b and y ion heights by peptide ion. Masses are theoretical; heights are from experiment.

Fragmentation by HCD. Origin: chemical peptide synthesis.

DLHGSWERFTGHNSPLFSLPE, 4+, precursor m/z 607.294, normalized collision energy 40
148.06		301 <y1>
229.12		75 <b2>
245.11		1000 <y2>
366.18		120 <b3>
423.20		48 <b4>
475.22		33 <b12(3+)>
513.24		111 <b13(3+)>
542.25		212 <b14(3+)>
574.60		71 <b15(3+)>
612.29		30 <b16(3+)>
643.80		24 <b11(2+)>
712.33		52 <b12(2+)>
769.35		99 <b13(2+)>
812.87		111 <b14(2+)>
1229.57		28 <b10>

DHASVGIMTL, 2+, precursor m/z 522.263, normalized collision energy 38
132.10		435 <y1>
233.15		604 <y2>
253.09		568 <b2>
324.13		411 <b3>
364.19		13 <y3>
411.16		267 <b4>
510.23		92 <b5>
567.25		1000 <b6>
680.34		522 <b7>
811.38		67 <b8>

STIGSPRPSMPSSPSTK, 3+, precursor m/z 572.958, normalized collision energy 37
147.11		246 <y1>
189.09		340 <b2>
248.16		291 <y2>
335.19		72 <y3>
352.18		85 <y7(2+)>
432.25		503 <y4>
519.28		110 <y5>
606.31		103 <y6>
636.32		242 <y12(2+)>
679.84		207 <y13(2+)>
703.36		279 <y7>
708.35		1000 <y14(2+)>
735.36		43 <b15(2+)>
764.89		441 <y15(2+)>
834.40		23 <y8>
1014.50		24 <b10>
1018.49		124 <y10>

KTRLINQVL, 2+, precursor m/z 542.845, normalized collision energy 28
132.10		50 <y1>
231.17		107 <y2>
359.23		13 <y3>
363.73		49 <b6(2+)>
386.25		20 <b3>
427.76		744 <b7(2+)>
473.27		11 <y4>
477.30		1000 <b8(2+)>
499.34		19 <b4>
612.42		140 <b5>
726.46		105 <b6>
854.52		338 <b7>
855.54		153 <y7>
953.59		60 <b8>
956.59		90 <y8>

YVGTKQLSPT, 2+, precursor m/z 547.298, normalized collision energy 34
120.07		10 <y1>
217.12		1000 <y2>
263.14		167 <b2>
304.15		70 <y3>
320.16		26 <b3>
416.23		17 <y8(2+)>
417.23		4 <y4>
421.21		22 <b4>
545.29		11 <y5>
549.30		18 <b5>
673.39		33 <y6>
677.36		51 <b6>
774.44		10 <y7>
790.45		39 <b7>
831.46		168 <y8>
877.48		102 <b8>
930.53		20 <y9>

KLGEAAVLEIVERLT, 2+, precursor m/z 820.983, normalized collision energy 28
233.15		32 <y2>
242.19		266 <b2>
299.21		75 <b3>
389.25		245 <y3>
428.25		240 <b4>
499.29		301 <b5>
512.81		13 <b10(2+)>
518.29		199 <y4>
570.32		354 <b6>
617.36		332 <y5>
669.39		651 <b7>
704.91		575 <b13(2+)>
730.45		382 <y6>
756.94		53 <y14(2+)>
761.45		1000 <b14(2+)>
782.48		330 <b8>
859.49		597 <y7>
911.52		200 <b9>
972.57		982 <y8>
1024.60		143 <b10>
1071.64		512 <y9>
1123.67		80 <b11>
1142.68		483 <y10>
1213.72		434 <y11>
1252.71		62 <b12>
1342.76		59 <y12>
1399.78		208 <y13>
1512.86		21 <y14>

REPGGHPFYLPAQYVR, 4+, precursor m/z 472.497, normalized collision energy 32
175.12		194 <y1>
274.19		84 <y2>
317.66		105 <b6(2+)>
366.18		56 <b7(2+)>
367.20		114 <y6(2+)>
437.25		352 <y3>
439.72		524 <b8(2+)>
440.23		234 <b4>
497.25		23 <b5>
521.25		1000 <b9(2+)>
565.31		356 <y4>
577.79		560 <b10(2+)>
626.32		28 <b11(2+)>
634.31		239 <b6>
636.35		185 <y5>
661.84		55 <b12(2+)>
725.86		11 <b13(2+)>
733.40		159 <y6>
878.43		23 <b8>
1041.49		17 <b9>
1154.57		19 <b10>
1156.61		16 <y9>

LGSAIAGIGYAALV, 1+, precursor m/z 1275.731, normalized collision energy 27
231.17		24 <y2>
329.18		197 <b4>
373.24		41 <y4>
442.27		199 <b5>
513.30		283 <b6>
570.32		1000 <b7>
593.33		67 <y6>
683.41		614 <b8>
706.41		98 <y7>
740.43		339 <b9>
763.43		239 <y8>
834.47		228 <y9>
903.49		365 <b10>
947.56		33 <y10>
974.53		544 <b11>
1045.57		738 <b12>
1158.65		297 <b13>

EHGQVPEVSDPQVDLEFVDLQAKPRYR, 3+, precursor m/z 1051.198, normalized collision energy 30
175.12		27 <y1>
267.11		231 <b2>
324.13		59 <b3>
452.19		237 <b4>
516.31		89 <y8(2+)>
551.26		392 <b5>
591.34		36 <y4>
777.35		10 <b7>
817.95		96 <y13(2+)>
875.47		23 <y14(2+)>
876.42		14 <b8>
1031.61		133 <y8>
1037.56		1000 <y17(2+)>
1078.48		25 <b10>
1095.07		23 <y18(2+)>
1138.59		60 <y19(2+)>
1188.12		53 <y20(2+)>
1252.64		14 <y21(2+)>
1301.17		831 <y22(2+)>
1350.70		78 <y23(2+)>
1414.73		22 <y24(2+)>
1443.24		62 <y25(2+)>
1634.90		28 <y13>

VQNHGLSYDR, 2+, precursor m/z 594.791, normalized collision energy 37
175.12		497 <y1>
228.13		275 <b2>
290.15		38 <y2>
342.18		60 <b3>
424.21		306 <y7(2+)>
453.21		56 <y3>
479.24		41 <b4>
481.23		83 <y8(2+)>
536.26		209 <b5>
540.24		240 <y4>
545.26		19 <y9(2+)>
649.34		16 <b6>
653.33		219 <y5>
710.35		1000 <y6>
847.41		320 <y7>
961.45		479 <y8>
1014.46		17 <b9>
1089.51		16 <y9>

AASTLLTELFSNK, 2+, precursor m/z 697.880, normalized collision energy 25
143.08		128 <b2>
147.11		68 <y1>
230.11		81 <b3>
261.16		106 <y2>
331.16		78 <b4>
348.19		288 <y3>
444.25		286 <b5>
495.26		285 <y4>
532.80		26 <y9(2+)>
557.33		149 <b6>
583.33		33 <y10(2+)>
608.34		141 <y5>
626.84		78 <y11(2+)>
658.38		40 <b7>
737.38		279 <y6>
787.42		53 <b8>
838.43		942 <y7>
900.50		57 <b9>
951.51		1000 <y8>
1047.57		41 <b10>
1064.60		289 <y9>
1165.65		117 <y10>
1252.68		130 <y11>

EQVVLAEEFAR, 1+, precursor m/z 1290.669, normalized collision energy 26
175.12		581 <y1>
246.16		96 <y2>
357.18		129 <b3>
393.22		729 <y3>
456.25		213 <b4>
522.27		1000 <y4>
569.33		254 <b5>
640.37		261 <b6>
722.35		150 <y6>
769.41		243 <b7>
835.43		132 <y7>
898.45		357 <b8>
1045.52		235 <b9>
1116.56		228 <b10>
1161.63		873 <y10>

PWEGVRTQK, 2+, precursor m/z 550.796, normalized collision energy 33
147.11		57 <y1>
275.17		8 <y2>
284.14		532 <b2>
344.71		7 <y6(2+)>
363.19		4 <b6(2+)>
376.22		26 <y3>
409.23		13 <y7(2+)>
413.18		114 <b3>
413.71		3 <b7(2+)>
470.20		25 <b4>
477.74		39 <b8(2+)>
502.27		269 <y8(2+)>
532.32		67 <y4>
569.27		10 <b5>
631.39		36 <y5>
688.41		481 <y6>
725.37		21 <b6>
817.45		1000 <y7>
826.42		21 <b7>
954.48		46 <b8>
1003.53		515 <y8>

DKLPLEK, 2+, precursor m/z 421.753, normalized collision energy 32
147.11		202 <y1>
243.65		18 <y4(2+)>
244.13		269 <b2>
276.16		308 <y2>
357.21		254 <b3>
364.24		81 <y6(2+)>
389.24		132 <y3>
454.27		59 <b4>
486.29		1000 <y4>
567.35		31 <b5>
599.38		461 <y5>
696.39		16 <b6>
727.47		9 <y6>